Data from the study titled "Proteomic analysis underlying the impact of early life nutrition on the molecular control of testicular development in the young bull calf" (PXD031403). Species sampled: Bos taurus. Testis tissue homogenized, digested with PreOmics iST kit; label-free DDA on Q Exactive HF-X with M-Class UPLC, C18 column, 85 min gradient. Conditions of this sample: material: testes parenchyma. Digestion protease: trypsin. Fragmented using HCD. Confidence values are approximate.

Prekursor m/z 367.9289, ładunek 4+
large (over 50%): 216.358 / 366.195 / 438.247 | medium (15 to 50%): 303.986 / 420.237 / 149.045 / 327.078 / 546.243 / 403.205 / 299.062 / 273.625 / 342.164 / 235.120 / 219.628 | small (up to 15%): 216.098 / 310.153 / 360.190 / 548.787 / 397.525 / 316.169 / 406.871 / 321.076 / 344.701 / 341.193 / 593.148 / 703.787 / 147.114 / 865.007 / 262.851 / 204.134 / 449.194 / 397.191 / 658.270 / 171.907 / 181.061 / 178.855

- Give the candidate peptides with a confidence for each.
  1. NEEPSSHHIPHGK | 99%

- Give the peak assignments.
  147.114,y1
204.134,y2
216.098,a2
219.628,y4++
341.193,y3
344.701,y6++
366.195,y10+++
420.237,y4-H2O
438.247,y4
449.194,internal SSHH
546.243,internal PSSHH
548.787,y10++

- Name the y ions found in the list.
  y1, y2, y3, y4, y6 and y10.

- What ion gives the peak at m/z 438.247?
  The ion at m/z 438.247 is y4, corresponding to the last 4 residues (PHGK), charge 1+.

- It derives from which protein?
  Protein GOLM2 (GOLM2, A2VE10), residues 228 to 240.